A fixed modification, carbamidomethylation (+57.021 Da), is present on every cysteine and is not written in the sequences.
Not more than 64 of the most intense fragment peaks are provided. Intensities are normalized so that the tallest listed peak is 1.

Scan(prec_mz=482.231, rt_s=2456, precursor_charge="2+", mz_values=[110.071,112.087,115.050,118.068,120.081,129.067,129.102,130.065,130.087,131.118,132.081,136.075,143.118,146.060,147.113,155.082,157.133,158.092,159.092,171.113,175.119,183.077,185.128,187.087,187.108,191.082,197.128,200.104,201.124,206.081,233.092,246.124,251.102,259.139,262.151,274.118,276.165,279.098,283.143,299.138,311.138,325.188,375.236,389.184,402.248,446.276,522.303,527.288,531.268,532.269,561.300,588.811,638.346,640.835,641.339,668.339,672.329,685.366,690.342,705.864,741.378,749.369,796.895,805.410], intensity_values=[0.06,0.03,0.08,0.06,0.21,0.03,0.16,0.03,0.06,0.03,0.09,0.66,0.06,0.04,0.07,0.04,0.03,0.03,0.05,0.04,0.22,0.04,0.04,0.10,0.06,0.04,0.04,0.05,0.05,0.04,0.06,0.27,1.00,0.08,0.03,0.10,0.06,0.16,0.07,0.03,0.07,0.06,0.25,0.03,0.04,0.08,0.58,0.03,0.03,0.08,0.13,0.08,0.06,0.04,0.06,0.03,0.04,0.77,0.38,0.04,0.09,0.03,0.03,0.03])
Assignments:
112.09	imm(R-NH3)
120.08	imm(F)
136.08	imm(Y)
158.09	y1-NH3
175.12	y1
201.12	int VT
251.10	a2
259.14	y2-NH3
276.17	y2
279.10	b2
283.14	int YF-CO
311.14	int YF
375.24	y3
522.30	y4
668.34	y5-NH3
685.37	y5
Potential peptides:
#1 DYYFVTR	secure, 99%
Modifications: none | Chemical formula: C46H62N10O13 | Theoretical neutral mass: 962.4498 Da | Intensity explained: 58% | Cleavages seen: 5 of 6 | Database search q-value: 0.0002 | Neutral mass: 962.447 Da

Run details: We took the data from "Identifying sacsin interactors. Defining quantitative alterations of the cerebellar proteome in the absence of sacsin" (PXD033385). Species listed for the study: Homo sapiens and Mus musculus. The proteins underwent trypsin digestion. Fragmentation: HCD.